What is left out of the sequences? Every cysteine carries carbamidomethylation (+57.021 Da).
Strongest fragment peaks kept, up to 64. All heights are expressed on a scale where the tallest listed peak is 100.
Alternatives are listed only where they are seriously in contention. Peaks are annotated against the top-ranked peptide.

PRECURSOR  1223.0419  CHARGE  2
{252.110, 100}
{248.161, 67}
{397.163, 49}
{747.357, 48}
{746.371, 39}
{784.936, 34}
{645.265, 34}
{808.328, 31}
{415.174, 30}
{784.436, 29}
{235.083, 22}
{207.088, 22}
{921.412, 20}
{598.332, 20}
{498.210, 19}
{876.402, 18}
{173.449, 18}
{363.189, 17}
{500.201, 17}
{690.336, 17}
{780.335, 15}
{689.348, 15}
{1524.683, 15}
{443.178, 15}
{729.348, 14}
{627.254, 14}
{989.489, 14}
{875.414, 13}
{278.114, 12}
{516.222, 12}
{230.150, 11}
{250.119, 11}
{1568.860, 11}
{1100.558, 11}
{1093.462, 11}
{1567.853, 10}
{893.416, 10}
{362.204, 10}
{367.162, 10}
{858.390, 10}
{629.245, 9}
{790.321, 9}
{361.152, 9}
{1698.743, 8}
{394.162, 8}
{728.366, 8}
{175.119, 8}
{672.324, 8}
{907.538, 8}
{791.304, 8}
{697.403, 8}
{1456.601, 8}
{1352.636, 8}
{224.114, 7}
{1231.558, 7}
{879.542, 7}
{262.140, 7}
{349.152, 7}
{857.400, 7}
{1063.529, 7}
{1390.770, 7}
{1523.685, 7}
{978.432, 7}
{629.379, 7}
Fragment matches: {"224.114": "a2", "230.150": "y2-H2O", "235.083": "b2-NH3", "248.161": "y2", "250.119": "int(NY-CO)", "252.110": "b2", "278.114": "int(NY)", "363.189": "y3", "394.162": "int(YTE)", "397.163": "b3-H2O", "415.174": "b3", "443.178": "int(PTEN[Deamidated])", "498.210": "b4-H2O", "516.222": "b4", "627.254": "b5-H2O", "645.265": "b5", "672.324": "y6-H2O", "690.336": "y6", "729.348": "y7-H2O", "747.357": "y7", "780.335": "a6", "790.321": "b6-H2O", "791.304": "b6-NH3", "808.328": "b6", "858.390": "y8-H2O", "876.402": "y8", "893.416": "a7", "921.412": "b7", "978.432": "b8", "989.489": "y9", "1093.462": "b9", "1352.636": "y12", "1456.601": "b12", "1524.683": "y14", "1698.743": "b14"}
Putative IDs:
#1 HNYTEYLGDESFLEGPTEN[Deamidated]TK 98%
Mods: deamidation on N19
Elemental formula: C107H153N25O41
Precursor mass error: +1.5 ppm
Share of listed intensity explained: 66%
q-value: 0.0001
Source protein: Formate acetyltransferase (pflB, D5RDZ7)
Species: Fusobacterium nucleatum
Precursor neutral mass: 2444.069 Da

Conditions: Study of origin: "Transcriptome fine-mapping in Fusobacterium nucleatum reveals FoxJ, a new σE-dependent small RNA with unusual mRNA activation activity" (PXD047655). The sample was taken from Fusobacterium nucleatum subsp. nucleatum ATCC 23726. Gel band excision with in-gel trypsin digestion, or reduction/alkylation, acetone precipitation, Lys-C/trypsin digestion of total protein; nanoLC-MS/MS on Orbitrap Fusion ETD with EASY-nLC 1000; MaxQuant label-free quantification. The sample: strain: ATCC 23726; material: cells; genome: NZ_CP028109.1. The digesting enzyme was trypsin. Spectra were recorded on Orbitrap Fusion using HCD fragmentation.